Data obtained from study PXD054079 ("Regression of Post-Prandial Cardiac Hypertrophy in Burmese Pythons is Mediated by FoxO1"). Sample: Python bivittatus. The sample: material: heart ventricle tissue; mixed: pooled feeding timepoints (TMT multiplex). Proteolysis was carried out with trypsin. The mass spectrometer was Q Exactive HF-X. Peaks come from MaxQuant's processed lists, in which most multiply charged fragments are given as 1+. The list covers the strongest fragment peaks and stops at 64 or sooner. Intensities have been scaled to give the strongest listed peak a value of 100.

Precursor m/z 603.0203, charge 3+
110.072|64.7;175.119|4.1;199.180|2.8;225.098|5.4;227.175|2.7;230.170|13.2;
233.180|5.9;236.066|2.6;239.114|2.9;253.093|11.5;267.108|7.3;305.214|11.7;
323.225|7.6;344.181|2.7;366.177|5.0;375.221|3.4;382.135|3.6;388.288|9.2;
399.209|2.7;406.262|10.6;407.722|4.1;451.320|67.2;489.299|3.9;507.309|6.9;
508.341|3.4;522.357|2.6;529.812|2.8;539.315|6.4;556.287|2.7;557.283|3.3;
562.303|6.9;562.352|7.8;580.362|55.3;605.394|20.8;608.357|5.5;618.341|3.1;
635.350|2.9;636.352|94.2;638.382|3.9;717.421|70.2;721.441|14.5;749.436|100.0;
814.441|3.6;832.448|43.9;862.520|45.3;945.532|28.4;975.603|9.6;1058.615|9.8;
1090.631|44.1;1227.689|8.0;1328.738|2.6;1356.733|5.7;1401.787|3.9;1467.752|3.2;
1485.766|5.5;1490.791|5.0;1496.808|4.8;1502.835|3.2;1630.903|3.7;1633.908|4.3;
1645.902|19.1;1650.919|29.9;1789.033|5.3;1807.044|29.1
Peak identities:
b4 749.436
b3 636.352
y3 717.421
y1 451.320
H immonium 110.072
y2 580.362
b5 862.520
b7 1090.631
y4 832.448
prec 1807.044
y5 945.532
a4 721.441
cleaved tag 305.214
int DH 253.093
b1 406.262
y6 1058.615
b6 975.603
b8 1227.689
y2-18 562.352
int HE 267.108
b2 507.309
b9 1356.733
a3 608.357
int DH-28 225.098
int LDH 366.177
y4-18^2 407.722
y9 1401.787
b2-18 489.299
y4-18 814.441
int DHE 382.135
b3-18 618.341
int HE-28 239.114
int II-28 199.180
y6^2 529.812
int II 227.175
int TEI 344.181
a9 1328.738
Plausible peptides:
1. [+304.2071]-TTEIILDHEK[+304.2071]: 99%
Molecular formula: C68[13C]14H137N15[15N]4O25
Calculated mass: 1806.0384 Da
Precursor mass error: +0.4 ppm
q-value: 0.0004
Protein: Arginine--tRNA ligase, cytoplasmic (RARS, A0A9F2KUR9)
Residues: 564-573
Taxon: Python bivittatus
Order not fixed by the main ion series: none